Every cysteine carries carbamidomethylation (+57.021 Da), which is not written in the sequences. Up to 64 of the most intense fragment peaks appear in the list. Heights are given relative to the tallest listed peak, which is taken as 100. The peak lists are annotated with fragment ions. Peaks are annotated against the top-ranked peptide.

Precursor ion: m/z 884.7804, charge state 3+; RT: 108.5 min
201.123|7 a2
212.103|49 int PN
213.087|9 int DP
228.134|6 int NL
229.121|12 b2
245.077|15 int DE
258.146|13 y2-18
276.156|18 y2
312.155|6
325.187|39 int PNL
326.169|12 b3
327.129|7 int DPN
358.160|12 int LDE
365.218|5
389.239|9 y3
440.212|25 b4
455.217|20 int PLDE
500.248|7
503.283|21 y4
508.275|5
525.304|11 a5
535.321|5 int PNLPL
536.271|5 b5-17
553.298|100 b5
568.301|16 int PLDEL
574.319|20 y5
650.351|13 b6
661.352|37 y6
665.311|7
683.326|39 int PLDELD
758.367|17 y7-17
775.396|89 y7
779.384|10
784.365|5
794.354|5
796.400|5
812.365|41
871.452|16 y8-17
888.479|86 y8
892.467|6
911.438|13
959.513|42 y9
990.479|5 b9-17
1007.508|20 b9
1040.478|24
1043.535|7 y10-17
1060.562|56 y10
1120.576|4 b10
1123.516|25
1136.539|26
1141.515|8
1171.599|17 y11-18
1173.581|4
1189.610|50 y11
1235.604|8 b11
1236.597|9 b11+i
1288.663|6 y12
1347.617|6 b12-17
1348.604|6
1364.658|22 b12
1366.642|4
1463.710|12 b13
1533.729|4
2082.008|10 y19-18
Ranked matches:
  LDPNLPLDELDEVETALNSANIEK | 99%
Modifications: none | Molecular formula: C114H186N28O44 | Error: +0.6 ppm | Matched intensity: 82% | Bonds covered: 19 of 23 | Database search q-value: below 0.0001 | Residues the ladder does not order: L1-D2, L7-E9, E23-K24

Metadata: The biological source of the sample is Sordaria macrospora. Sample conditions: strain: R19027 (wild type); genotype: wild type; genome: PRJNA391581; material: mycelium; time: 7 days; medium: BMM liquid medium; method: trypsin digestion, pH 8. The peptides result from digestion with trypsin.